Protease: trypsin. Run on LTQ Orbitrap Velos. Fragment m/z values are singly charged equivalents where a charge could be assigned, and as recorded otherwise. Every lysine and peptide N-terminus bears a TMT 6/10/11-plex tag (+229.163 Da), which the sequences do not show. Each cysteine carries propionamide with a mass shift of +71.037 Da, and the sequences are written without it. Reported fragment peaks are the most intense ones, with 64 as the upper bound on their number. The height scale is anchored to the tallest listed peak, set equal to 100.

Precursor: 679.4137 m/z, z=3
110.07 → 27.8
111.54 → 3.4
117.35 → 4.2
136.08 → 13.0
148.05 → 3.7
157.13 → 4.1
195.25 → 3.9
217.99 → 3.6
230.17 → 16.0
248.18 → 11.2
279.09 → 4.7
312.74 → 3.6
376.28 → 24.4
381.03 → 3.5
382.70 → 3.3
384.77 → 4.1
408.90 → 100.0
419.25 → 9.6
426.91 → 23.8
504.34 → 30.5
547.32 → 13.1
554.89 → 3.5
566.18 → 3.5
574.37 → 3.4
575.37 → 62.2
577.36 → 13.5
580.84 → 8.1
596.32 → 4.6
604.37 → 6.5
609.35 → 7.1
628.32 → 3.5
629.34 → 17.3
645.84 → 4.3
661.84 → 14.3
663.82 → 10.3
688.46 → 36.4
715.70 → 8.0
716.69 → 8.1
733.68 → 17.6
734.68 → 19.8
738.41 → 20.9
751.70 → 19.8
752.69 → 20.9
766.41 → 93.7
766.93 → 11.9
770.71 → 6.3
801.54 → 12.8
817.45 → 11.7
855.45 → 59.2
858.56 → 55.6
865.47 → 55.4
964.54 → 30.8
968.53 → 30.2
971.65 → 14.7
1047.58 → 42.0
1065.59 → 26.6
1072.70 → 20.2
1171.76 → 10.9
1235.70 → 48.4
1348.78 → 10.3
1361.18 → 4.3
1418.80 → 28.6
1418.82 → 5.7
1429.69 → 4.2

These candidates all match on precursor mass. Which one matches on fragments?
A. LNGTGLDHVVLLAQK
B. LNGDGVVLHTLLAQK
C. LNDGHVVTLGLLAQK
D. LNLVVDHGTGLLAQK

It's C: LNDGHVVTLGLLAQK.

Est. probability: 99%
Fragment annotation:
766.41  b5
575.37  y3
858.56  y6
865.47  b6
1235.70  b10
1047.58  b8-H2O
688.46  y4
964.54  b7
504.34  y2
110.07  imm. H
1065.59  b8
376.28  y1
738.41  a5
1072.70  y8
629.34  b4
230.17  cleaved tag
971.65  y7
801.54  y5
1171.76  y9
1348.78  b11
580.84  b9-H2O(2+)
609.35  b10-H2O(2+)